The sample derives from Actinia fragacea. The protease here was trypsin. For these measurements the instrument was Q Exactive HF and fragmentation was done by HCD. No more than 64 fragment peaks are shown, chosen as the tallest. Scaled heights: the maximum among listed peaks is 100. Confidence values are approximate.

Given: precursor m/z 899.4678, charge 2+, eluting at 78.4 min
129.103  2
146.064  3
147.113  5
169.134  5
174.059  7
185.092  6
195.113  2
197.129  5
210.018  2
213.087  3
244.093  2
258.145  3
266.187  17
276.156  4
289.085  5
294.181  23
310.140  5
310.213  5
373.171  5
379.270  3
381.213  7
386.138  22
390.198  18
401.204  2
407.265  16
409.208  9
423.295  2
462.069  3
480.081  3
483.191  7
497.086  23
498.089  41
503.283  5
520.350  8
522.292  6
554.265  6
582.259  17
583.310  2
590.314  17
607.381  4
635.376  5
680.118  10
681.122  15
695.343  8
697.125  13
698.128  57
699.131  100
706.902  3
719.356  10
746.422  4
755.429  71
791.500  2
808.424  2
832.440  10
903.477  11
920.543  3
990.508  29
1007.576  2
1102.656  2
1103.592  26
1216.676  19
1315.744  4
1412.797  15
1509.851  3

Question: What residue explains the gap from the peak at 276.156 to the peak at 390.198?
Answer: Observed difference: 114.042. Matching residue: asparagine (N). Residue mass: 114.043.

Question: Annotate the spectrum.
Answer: 129.10 y1-18, 146.06 a1, 147.11 y1, 169.13 PV-28 internal, 174.06 b1, 185.09 DP-28 internal, 195.11 PP internal, 197.13 PV internal, 213.09 DP internal, 244.09 NE internal, 258.15 y2-18, 276.16 y2, 289.09 b2, 294.18 PPV internal, 310.14 DPP internal, 310.21 PVL internal, 373.17 y3-17, 386.14 b3, 390.20 y3, 401.20 SALE internal, 407.27 PPVL internal, 409.21 DPPV internal, 423.30 PVLL internal, 483.19 b4, 503.28 y4, 520.35 PPVLL internal, 554.27 a5, 582.26 b5, 590.31 y5, 607.38 PPVLLS internal, 695.34 b6, 706.90 y13^2+, 719.36 y6, 746.42 y14-18^2+, 755.43 y14^2+, 808.42 b7, 832.44 y7, 903.48 y8, 990.51 y9, 1103.59 y10, 1216.68 y11, 1315.74 y12, 1412.80 y13, 1509.85 y14

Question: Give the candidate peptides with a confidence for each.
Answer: (+42.01)-MDPPVLLSALESINEK (99%)